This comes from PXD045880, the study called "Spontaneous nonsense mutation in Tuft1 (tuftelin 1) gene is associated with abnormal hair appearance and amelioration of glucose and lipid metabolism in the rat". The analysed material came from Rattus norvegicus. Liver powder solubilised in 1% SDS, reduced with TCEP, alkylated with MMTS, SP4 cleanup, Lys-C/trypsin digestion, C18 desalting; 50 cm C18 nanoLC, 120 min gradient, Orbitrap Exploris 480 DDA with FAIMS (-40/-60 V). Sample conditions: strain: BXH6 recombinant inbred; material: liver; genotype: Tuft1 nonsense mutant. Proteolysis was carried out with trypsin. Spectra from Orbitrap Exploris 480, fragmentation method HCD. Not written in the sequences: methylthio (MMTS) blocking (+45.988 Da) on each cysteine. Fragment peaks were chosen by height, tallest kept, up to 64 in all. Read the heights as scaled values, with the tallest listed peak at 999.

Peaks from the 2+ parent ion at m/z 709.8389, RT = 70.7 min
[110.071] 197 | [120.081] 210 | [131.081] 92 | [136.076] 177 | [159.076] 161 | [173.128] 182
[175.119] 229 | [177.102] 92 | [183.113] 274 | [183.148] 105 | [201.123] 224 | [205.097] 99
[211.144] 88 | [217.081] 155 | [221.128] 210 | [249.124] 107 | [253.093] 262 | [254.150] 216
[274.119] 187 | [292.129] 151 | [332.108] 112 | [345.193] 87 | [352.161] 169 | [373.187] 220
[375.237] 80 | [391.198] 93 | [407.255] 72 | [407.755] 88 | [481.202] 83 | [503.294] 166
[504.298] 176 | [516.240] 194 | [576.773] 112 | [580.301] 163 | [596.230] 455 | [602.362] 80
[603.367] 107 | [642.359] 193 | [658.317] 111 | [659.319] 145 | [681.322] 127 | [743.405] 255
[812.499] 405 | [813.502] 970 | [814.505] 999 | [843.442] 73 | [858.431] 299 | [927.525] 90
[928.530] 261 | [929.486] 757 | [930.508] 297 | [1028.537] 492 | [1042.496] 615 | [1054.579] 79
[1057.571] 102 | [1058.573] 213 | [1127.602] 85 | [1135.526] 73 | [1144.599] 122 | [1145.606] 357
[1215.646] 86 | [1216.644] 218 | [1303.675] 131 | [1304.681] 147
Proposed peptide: TFQPGSWVPEDR
Reliability: 90%
Error: +0.4 ppm; Explained intensity: 13%; Bond coverage: 5 of 11; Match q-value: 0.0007; From protein: RGD1560158 (Predicted), isoform CRA_b (Ndufaf2, A6I5J8); Protein positions: 152-163; Measured neutral mass: 1417.663 Da; Stretches of unproven order: P4-V8, P9-D11
Ion assignments:
- 175.119: y1
- 516.240: y4
- 1042.496: y9
- 659.319: y11²⁺
- 249.124: b2
- 576.773: y10-H2O²⁺
- 221.128: a2
- 120.081: imm F
Likely interfering peptide: GFSVVADTPELQR (2+), giving b2 205.097, b3 292.129, b4 391.198, y5 642.359, y6 743.405, y7 858.431, y9 1028.537, y10 1127.602